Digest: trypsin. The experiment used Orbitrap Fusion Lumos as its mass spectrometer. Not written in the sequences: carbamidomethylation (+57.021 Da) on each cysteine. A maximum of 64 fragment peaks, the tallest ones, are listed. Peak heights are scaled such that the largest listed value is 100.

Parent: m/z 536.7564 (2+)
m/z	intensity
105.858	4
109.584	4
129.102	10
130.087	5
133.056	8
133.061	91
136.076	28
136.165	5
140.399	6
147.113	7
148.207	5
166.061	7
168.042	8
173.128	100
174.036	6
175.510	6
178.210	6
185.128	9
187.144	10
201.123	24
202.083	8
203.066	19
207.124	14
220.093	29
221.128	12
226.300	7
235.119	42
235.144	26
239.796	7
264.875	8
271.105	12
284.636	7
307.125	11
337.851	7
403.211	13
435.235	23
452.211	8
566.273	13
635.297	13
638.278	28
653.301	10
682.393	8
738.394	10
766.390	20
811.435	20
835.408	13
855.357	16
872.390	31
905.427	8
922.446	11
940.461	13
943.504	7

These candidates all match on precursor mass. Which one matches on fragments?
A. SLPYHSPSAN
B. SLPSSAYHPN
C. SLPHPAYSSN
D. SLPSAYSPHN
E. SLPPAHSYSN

SLPHPAYSSN, option C.

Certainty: almost certain, 99%
Labelled peaks: 133.061 (y1), 136.076 (Y immonium), 173.128 (a2), 201.123 (b2), 202.083 (y2-H2O), 203.066 (y2-NH3), 207.124 (int. PH-CO), 220.093 (y2), 235.119 (int. PH), 307.125 (y3), 403.211 (int. PHPA), 435.235 (b4), 566.273 (int. PHPAY), 638.278 (y6), 653.301 (int. PHPAYS), 738.394 (a7), 766.390 (b7), 835.408 (b8-H2O), 855.357 (y8-NH3), 872.390 (y8), 922.446 (b9-H2O), 940.461 (b9)